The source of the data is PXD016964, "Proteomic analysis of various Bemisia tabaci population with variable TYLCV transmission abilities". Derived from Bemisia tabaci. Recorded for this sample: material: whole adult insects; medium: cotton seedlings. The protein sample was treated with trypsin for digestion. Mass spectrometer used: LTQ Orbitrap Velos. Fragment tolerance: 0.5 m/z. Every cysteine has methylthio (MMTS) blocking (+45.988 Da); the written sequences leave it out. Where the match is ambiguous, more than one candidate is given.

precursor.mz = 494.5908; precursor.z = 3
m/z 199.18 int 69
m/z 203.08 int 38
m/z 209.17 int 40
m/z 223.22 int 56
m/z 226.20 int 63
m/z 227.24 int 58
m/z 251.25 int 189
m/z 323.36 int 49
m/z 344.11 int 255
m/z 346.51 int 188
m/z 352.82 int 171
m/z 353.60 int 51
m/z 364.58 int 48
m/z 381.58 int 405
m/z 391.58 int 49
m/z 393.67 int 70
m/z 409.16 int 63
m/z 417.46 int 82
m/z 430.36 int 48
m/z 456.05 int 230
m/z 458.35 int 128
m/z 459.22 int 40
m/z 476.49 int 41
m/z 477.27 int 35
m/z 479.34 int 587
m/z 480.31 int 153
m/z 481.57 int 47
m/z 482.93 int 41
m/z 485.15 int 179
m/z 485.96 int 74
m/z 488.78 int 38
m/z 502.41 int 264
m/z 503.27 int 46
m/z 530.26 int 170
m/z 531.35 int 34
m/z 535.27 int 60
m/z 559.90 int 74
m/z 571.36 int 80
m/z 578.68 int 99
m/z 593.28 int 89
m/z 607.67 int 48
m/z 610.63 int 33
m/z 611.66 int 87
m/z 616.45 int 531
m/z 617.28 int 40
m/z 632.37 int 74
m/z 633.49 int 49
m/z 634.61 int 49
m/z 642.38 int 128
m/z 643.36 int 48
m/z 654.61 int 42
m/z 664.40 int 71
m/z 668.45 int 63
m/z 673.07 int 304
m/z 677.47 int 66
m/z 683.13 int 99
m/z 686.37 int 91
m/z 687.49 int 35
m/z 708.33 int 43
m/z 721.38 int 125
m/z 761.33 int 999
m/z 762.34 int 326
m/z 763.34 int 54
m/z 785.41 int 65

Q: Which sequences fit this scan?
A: HLIDNKPEMWAK (99%)

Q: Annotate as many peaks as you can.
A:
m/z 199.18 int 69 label unknown
m/z 203.08 int 38 label unknown
m/z 209.17 int 40 label unknown
m/z 223.22 int 56 label a2+
m/z 226.20 int 63 label unknown
m/z 227.24 int 58 label unknown
m/z 251.25 int 189 label b2+
m/z 323.36 int 49 label unknown
m/z 344.11 int 255 label unknown
m/z 346.51 int 188 label unknown
m/z 352.82 int 171 label unknown
m/z 353.60 int 51 label unknown
m/z 364.58 int 48 label unknown
m/z 381.58 int 405 label y6++
m/z 391.58 int 49 label unknown
m/z 393.67 int 70 label unknown
m/z 409.16 int 63 label unknown
m/z 417.46 int 82 label unknown
m/z 430.36 int 48 label unknown
m/z 456.05 int 230 label unknown
m/z 458.35 int 128 label unknown
m/z 459.22 int 40 label unknown
m/z 476.49 int 41 label unknown
m/z 477.27 int 35 label unknown
m/z 479.34 int 587 label b4+
m/z 480.31 int 153 label b4+ M+1
m/z 481.57 int 47 label unknown
m/z 482.93 int 41 label unknown
m/z 485.15 int 179 label unknown
m/z 485.96 int 74 label unknown
m/z 488.78 int 38 label unknown
m/z 502.41 int 264 label y8++
m/z 503.27 int 46 label unknown
m/z 530.26 int 170 label unknown
m/z 531.35 int 34 label unknown
m/z 535.27 int 60 label y4+
m/z 559.90 int 74 label y9++
m/z 571.36 int 80 label unknown
m/z 578.68 int 99 label unknown
m/z 593.28 int 89 label b5+
m/z 607.67 int 48 label unknown
m/z 610.63 int 33 label unknown
m/z 611.66 int 87 label unknown
m/z 616.45 int 531 label y10++
m/z 617.28 int 40 label unknown
m/z 632.37 int 74 label unknown
m/z 633.49 int 49 label unknown
m/z 634.61 int 49 label unknown
m/z 642.38 int 128 label unknown
m/z 643.36 int 48 label unknown
m/z 654.61 int 42 label unknown
m/z 664.40 int 71 label unknown
m/z 668.45 int 63 label b11++
m/z 673.07 int 304 label y11++
m/z 677.47 int 66 label unknown
m/z 683.13 int 99 label unknown
m/z 686.37 int 91 label unknown
m/z 687.49 int 35 label unknown
m/z 708.33 int 43 label unknown
m/z 721.38 int 125 label b6+
m/z 761.33 int 999 label y6+
m/z 762.34 int 326 label y6+ M+1
m/z 763.34 int 54 label unknown
m/z 785.41 int 65 label unknown